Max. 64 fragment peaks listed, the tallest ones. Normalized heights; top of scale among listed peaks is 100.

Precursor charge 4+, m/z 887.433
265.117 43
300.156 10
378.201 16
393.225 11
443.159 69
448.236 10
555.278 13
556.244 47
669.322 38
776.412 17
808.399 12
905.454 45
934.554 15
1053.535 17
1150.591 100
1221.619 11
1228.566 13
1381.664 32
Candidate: C[Pyro-carbamidomethyl]LGELIC[Carbamidomethyl]TLNAANVPAGTEVVC[Carbamidomethyl]APPTAYIDFAR (confidence 0.35) or another sequence or form (confidence 0.65)
Peak annotations: 300.156 -> int LGE | 393.225 -> y3+ | 443.159 -> b4+ | 555.278 -> int PAGTEV | 556.244 -> b5+ | 669.322 -> b6+ | 905.454 -> y16++ | 1053.535 -> y9+ | 1150.591 -> y10+ | 1221.619 -> y11+ | 1228.566 -> b11+ | 1381.664 -> y12+

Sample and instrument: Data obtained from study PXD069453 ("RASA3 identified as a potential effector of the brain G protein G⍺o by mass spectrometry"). Organism: Mus musculus. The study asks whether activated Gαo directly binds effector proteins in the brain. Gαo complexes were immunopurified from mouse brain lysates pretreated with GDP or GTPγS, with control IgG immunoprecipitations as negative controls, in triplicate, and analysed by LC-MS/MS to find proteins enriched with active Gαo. Peptides were produced with trypsin as the protease. Instrument for these spectra: Q Exactive Plus.